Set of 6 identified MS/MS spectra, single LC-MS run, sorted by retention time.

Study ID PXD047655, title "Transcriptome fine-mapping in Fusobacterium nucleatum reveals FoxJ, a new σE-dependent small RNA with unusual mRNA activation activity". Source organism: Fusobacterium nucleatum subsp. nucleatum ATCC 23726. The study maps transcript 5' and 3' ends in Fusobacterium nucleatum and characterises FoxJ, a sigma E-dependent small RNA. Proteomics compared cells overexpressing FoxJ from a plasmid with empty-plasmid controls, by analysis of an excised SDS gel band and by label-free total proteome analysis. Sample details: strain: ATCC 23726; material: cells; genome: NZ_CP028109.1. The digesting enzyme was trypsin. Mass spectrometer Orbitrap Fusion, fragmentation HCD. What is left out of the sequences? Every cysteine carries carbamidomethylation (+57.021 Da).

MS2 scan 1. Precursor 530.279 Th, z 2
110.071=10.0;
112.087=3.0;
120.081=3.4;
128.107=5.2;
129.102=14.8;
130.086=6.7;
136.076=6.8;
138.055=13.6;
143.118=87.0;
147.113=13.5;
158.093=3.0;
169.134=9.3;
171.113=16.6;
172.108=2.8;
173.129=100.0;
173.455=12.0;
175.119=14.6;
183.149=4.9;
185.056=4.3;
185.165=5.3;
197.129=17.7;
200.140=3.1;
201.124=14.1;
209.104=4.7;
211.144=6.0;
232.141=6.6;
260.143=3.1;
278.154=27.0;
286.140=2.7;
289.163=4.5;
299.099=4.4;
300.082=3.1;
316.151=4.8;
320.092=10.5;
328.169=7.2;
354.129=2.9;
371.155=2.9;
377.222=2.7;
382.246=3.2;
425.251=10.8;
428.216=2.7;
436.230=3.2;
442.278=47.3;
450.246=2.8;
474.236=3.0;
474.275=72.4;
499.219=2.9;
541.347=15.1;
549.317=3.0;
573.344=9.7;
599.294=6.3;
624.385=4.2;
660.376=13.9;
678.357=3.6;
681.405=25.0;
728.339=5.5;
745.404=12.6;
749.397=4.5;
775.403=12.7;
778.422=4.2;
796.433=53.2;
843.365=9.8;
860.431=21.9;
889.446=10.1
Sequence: GINDSVPVMK
P(correct): 0.99
Could also be: nothing close
Peak identities: y1 (147.113), y2 (278.154), y3 (377.222), y4 (474.275), y5 (573.344), y6 (660.376), y7 (775.403), y8 (889.446), b2 (171.113), y1-H2O (129.102), y1-NH3 (130.086), y2-H2O (260.143), a2 (143.118), internal-PVM (328.169)
Likely co-fragmented peptide: SIDGM[Oxidation]VPIGR, 2+, precursor 530.78. Ions: y1 (175.119), b2 (201.124), y2 (232.141), b3 (316.151), y4 (442.278), y5 (541.347), y7 (745.404), y8 (860.431)

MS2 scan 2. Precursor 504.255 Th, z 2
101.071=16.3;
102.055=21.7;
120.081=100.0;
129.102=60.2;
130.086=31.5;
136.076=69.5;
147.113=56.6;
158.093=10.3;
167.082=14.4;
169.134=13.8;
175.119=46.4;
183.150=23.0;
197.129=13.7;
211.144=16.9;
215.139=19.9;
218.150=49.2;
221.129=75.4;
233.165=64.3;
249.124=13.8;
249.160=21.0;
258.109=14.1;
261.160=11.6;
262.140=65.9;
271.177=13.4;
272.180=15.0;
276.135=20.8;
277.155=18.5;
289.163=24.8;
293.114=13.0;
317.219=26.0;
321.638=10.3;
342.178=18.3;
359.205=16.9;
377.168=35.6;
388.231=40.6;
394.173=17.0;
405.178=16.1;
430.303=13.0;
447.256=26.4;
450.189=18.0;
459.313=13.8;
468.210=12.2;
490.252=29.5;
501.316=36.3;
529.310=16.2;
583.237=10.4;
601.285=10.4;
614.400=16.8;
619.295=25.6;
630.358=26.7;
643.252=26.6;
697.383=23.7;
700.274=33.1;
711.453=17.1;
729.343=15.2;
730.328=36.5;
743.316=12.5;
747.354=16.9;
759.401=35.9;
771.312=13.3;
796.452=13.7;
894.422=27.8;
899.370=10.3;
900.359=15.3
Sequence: IFQELDDK
P(correct): 0.99
Could also be: nothing close
Peak identities: y1 (147.113), y2 (262.140), y3 (377.168), y4 (490.252), y5 (619.295), y6 (747.354), y7 (894.422), b2 (261.160), y1-H2O (129.102), y1-NH3 (130.086), y5-H2O (601.285), y6-NH3 (730.328), b6-NH3 (729.343), a2 (233.165), internal-FQE (405.178), immonium Q (101.071), immonium E (102.055), immonium F (120.081)

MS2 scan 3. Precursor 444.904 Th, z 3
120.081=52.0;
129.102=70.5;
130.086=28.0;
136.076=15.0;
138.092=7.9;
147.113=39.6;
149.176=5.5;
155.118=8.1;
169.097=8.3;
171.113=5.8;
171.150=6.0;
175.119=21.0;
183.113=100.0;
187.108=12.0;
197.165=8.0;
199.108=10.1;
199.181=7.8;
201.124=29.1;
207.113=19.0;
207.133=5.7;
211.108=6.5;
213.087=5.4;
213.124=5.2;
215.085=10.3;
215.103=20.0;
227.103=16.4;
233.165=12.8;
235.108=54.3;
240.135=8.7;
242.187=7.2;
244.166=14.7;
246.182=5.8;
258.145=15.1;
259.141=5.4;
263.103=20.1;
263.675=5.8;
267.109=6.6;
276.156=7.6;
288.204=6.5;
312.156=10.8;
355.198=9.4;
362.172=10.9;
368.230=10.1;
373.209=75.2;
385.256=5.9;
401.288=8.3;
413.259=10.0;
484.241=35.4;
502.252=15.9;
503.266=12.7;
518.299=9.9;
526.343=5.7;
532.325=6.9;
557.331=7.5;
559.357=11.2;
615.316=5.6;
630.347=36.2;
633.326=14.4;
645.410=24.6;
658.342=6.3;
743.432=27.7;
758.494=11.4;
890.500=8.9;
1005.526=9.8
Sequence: EVVDFLKEPEK
P(correct): 0.90
Could also be: nothing close
Peak identities: y1 (147.113), y2 (276.156), y3 (373.209), y3(2+) (187.108), y4 (502.252), y5 (630.347), y6 (743.432), y7 (890.500), y8 (1005.526), y8(2+) (503.266), y1-H2O (129.102), y1-NH3 (130.086), y2-H2O (258.145), y3-H2O (355.198), y4-H2O (484.241), b2-H2O (211.108), a2 (201.124), internal-VDF (362.172), internal-FLKE (518.299), immonium F (120.081)

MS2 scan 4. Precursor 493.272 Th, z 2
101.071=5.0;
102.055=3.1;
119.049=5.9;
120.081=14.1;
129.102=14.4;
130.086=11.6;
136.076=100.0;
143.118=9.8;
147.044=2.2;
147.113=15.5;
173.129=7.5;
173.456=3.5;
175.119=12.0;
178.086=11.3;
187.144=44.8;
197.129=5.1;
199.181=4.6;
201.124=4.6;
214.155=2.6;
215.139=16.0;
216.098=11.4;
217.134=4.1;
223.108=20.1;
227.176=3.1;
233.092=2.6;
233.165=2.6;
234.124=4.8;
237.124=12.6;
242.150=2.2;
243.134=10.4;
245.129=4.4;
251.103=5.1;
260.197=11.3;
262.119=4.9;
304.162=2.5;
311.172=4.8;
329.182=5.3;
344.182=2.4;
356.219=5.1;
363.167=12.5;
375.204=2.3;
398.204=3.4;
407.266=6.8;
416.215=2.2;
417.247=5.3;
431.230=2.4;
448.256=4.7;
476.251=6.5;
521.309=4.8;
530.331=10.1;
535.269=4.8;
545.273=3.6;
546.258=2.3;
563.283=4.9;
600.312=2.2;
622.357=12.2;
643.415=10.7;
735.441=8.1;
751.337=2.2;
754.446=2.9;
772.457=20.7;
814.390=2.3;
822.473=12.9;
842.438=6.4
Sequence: YSLTNFIK
P(correct): 0.99
Could also be: nothing close
Peak identities: y1 (147.113), y2 (260.197), y3 (407.266), y4 (521.309), y5 (622.357), y6 (735.441), y7 (822.473), b2 (251.103), y1-H2O (129.102), y1-NH3 (130.086), b2-H2O (233.092), a2 (223.108), internal-LTN-H2O (311.172), internal-LTN (329.182), internal-TNF (363.167), internal-NFI (375.204), internal-SLTN (416.215), internal-LTNF (476.251), immonium F (120.081), immonium Y (136.076)
Likely co-fragmented peptide: TLEILLER, 2+, precursor 493.80. Ions: y1 (175.119), b2 (215.139), y2 (304.162), b3 (344.182), y3 (417.247), y4 (530.331), y5 (643.415), y6 (772.457)

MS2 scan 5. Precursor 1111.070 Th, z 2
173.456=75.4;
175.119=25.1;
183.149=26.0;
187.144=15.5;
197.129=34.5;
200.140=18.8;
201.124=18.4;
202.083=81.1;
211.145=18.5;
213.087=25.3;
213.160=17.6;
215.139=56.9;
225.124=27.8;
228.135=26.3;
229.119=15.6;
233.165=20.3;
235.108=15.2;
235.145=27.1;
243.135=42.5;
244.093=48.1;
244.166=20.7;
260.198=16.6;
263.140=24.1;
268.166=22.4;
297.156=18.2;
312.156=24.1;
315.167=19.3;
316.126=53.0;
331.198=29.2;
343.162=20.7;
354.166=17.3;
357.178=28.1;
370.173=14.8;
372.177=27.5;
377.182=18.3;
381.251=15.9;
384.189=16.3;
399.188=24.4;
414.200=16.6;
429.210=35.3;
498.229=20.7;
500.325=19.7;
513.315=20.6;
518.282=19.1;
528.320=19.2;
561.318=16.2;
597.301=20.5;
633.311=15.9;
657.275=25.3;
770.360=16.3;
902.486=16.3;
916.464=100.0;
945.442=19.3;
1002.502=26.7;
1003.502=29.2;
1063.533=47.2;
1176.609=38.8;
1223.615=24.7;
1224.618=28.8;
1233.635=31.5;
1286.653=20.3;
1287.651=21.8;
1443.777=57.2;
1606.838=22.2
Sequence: NSNISVYPIGLFPSVDEEIK
P(correct): 0.99
Could also be: nothing close
Peak identities: y2 (260.198), y4 (518.282), y5 (633.311), y8 (916.464), y9 (1063.533), y10 (1176.609), y11 (1233.635), y13 (1443.777), y14 (1606.838), b2 (202.083), b3 (316.126), b4 (429.210), b5-H2O (498.229), b6-H2O (597.301), internal-PIG (268.166), internal-SNI-H2O (297.156), internal-SNI (315.167), internal-EEI-H2O (354.166), internal-EEI (372.177), internal-PIGL (381.251), internal-PSVD (399.188), internal-PIGLF (528.320), internal-PSVDEE (657.275)

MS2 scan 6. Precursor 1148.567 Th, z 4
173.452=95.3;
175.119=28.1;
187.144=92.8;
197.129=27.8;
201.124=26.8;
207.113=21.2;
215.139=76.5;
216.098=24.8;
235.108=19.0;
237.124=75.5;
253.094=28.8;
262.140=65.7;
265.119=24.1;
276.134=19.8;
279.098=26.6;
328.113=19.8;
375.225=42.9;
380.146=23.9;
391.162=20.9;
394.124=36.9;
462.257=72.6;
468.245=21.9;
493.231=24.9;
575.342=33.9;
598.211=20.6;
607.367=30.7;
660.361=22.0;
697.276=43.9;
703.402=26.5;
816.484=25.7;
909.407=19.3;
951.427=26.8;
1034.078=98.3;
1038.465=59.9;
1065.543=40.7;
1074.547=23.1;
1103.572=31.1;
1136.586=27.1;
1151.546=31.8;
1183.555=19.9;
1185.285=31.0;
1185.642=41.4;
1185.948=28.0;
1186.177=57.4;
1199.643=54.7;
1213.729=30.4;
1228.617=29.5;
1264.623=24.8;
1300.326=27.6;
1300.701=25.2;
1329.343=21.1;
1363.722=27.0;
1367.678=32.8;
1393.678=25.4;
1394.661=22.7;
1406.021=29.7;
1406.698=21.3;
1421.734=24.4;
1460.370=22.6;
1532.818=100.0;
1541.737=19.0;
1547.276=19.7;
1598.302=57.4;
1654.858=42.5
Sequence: LTYDDSTNEFVITDHDNNVTTEPATQEVLDRLQIQLSLDK
P(correct): 0.90
Could also be: nothing close
Peak identities: y2 (262.140), y3 (375.225), y4 (462.257), y5 (575.342), y6 (703.402), y7 (816.484), y10 (1213.729), y10(2+) (607.367), y18(2+) (1034.078), y21(2+) (1199.643), b2 (215.139), b4 (493.231), b2-H2O (197.129), a2 (187.144), internal-TYD (380.146), internal-NEF (391.162), internal-YDD (394.124)